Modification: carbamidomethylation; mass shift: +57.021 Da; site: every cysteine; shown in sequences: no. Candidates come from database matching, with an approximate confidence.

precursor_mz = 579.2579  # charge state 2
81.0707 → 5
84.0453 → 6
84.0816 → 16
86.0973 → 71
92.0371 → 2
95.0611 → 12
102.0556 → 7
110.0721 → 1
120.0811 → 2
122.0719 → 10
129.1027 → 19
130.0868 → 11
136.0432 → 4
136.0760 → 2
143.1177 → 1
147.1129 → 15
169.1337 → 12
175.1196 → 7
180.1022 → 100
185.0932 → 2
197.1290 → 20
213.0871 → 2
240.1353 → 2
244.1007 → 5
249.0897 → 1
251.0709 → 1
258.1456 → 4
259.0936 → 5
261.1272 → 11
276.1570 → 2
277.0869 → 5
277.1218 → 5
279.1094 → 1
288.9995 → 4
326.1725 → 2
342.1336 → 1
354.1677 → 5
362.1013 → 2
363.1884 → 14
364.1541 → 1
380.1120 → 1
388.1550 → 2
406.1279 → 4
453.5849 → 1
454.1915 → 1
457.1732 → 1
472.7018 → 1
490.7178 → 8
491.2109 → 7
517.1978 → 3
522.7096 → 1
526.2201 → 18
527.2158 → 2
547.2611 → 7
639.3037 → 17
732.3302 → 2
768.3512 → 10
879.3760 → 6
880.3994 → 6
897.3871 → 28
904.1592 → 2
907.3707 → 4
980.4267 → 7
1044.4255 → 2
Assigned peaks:
147.1129: y1 +K
276.1570: y2 +E
363.1884: y3 +S
526.2201: y4 +M(diox)
639.3037: y5 +I
768.3512: y6 +E
897.3871: y7 +E
1044.4255: y8 +M(ox)
522.7096: y8^2
261.1272: b2 +LM(ox)
129.1027: y1-H2O
130.0868: y1-NH3
258.1456: y2-H2O
879.3760: y7-H2O
980.4267: y8-CH4SO
490.7178: y8-CH4SO^2
197.1290: b2-CH4SO
326.1725: b3-CH4SO
547.2611: prec-CH4SO^2
362.1013: internal M(diox)SE-H2O
364.1541: internal IM(diox)S
380.1120: internal M(diox)SE
406.1279: internal M(ox)EE
84.0453: imm(E-H2O)
84.0816: imm(K-NH3)
86.0973: imm(L/I)
102.0556: imm(E)
Top hit: LM(ox)EEIM(diox)SEK
Assignment confidence: probable
Modifications: oxidation on M2 and dioxidation on M6 | Theoretical neutral mass: 1156.4992 Da | Precursor mass error: +1.8 ppm | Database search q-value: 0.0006 | Protein: Probable ATP-dependent RNA helicase DDX5 (DDX5, P17844) | Location: 332-340 | Organism: Homo sapiens | Measured neutral mass: 1156.501 Da | Residues the ladder does not order: none

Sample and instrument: The biological material was derived from Homo sapiens. Sample details: strain: Flp-In T-REx HEK293; material: cell lysate; genotype: stable expression of EGFP-CALCOCO1; treatment: bait: EGFP-CALCOCO1; extract: GFP immunoprecipitate. The peptides result from digestion with trypsin. Fragmentation: HCD; instrument: Q Exactive.